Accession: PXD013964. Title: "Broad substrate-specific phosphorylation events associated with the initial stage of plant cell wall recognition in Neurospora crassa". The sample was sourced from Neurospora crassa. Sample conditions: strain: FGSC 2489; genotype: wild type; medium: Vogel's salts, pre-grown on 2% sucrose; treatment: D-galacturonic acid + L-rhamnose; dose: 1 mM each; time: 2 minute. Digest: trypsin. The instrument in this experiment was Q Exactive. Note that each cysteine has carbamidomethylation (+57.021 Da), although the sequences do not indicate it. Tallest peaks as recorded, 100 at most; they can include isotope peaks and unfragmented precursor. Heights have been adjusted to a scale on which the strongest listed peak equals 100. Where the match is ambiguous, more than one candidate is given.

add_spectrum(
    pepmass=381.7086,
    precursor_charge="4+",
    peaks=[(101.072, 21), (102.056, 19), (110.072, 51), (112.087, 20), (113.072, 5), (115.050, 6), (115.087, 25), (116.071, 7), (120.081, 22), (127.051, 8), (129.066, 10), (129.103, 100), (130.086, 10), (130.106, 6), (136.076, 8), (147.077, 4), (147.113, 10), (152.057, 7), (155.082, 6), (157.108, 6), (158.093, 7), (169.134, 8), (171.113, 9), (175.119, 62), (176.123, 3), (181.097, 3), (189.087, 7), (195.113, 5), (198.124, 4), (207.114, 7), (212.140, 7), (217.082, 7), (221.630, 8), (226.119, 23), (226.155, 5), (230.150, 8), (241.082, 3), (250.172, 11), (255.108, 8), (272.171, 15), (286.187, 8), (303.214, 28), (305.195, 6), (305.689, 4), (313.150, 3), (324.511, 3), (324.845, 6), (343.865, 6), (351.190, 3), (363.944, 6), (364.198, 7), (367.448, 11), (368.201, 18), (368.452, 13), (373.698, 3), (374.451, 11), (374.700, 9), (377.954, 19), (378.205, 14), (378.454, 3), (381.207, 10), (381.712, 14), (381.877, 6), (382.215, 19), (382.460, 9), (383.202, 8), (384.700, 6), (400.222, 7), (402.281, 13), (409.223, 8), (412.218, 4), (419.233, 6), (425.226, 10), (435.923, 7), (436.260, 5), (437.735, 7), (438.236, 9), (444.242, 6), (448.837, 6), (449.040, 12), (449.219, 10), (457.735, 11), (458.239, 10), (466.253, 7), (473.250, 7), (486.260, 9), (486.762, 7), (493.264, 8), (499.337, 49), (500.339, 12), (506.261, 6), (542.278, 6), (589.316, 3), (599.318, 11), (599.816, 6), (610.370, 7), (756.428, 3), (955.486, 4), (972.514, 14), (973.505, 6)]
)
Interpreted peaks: 175.119 = y1, 303.214 = y2, 402.281 = y3, 499.337 = y4, 250.172 = y4++, 756.428 = y6, 972.514 = y8, 324.845 = y8+++, 599.318 = y10++, 384.700 = b7++, 449.219 = b8++, 157.108 = y1-H2O, 158.093 = y1-NH3, 286.187 = y2-NH3, 610.370 = y5-NH3, 305.689 = y5-NH3++, 955.486 = y8-NH3, 542.278 = y9-NH3++, 181.097 = b2-H2O, 171.113 = a2, 381.712 = prec++++, 313.150 = int(PQS), 101.072 = immonium Q, 102.056 = immonium E, 112.087 = immonium R-NH3, 176.123 = y1 isotope, 500.339 = y4 isotope, 599.816 = y10++ isotope
First choice: PTKPQSEEQPVKR
Assignment confidence: 99%
Molecular formula: C65H110N20O22 | Monoisotopic mass: 1522.8104 Da | Backbone bonds with an ion: 8 of 12 | Residues whose order the peaks leave open: P1-K3, P4-Q5, S6-E7